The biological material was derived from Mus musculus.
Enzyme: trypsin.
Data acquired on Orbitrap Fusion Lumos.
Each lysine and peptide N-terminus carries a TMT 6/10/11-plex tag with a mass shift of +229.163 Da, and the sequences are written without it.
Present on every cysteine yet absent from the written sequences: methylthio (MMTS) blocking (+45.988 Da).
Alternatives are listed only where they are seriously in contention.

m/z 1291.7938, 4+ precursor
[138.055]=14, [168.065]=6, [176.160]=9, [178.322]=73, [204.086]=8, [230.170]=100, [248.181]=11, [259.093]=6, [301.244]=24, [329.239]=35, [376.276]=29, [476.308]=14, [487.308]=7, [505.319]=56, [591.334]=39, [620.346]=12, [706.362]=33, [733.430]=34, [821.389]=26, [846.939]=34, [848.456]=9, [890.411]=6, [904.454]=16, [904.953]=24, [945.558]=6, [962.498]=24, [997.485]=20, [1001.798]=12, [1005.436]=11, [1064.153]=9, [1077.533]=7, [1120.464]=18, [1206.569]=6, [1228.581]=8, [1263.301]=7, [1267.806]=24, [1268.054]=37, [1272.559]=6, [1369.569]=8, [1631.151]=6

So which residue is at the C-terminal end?
K (lysine).

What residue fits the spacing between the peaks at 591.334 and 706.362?
They sit 115.028 apart, and that matches aspartate (D) (residue mass 115.027).

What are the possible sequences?
VFDDDS[Phospho]DDIEEEEEADEKECEDADDKEEDNDIDEK
How sure: firm

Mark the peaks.
230.170: tag ion; 259.093: internal EE; 301.244: a1; 329.239: b1; 376.276: y1; 476.308: b2; 487.308: y2-H2O; 505.319: y2; 591.334: b3; 620.346: y3; 706.362: b4; 733.430: y4; 821.389: b5; 846.939: y10²⁺; 848.456: y5; 890.411: b6-H3PO4; 904.454: y11²⁺; 904.953: y11²⁺ iso1; 962.498: y6; 997.485: y13²⁺; 1005.436: b7-H3PO4; 1077.533: y7; 1120.464: b8-H3PO4; 1206.569: y8

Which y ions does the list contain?
y1, y2, y3, y4, y5, y6, y7, y8, y10, y11 and y13.

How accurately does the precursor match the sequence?
Referenced to the computed m/z of 1291.7964, the error is -2.0 ppm.

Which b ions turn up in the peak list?
b1, b2, b3, b4 and b5.

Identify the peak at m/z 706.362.
m/z 706.362 represents b4, namely the first 4 residues (VFDD), charge 1+.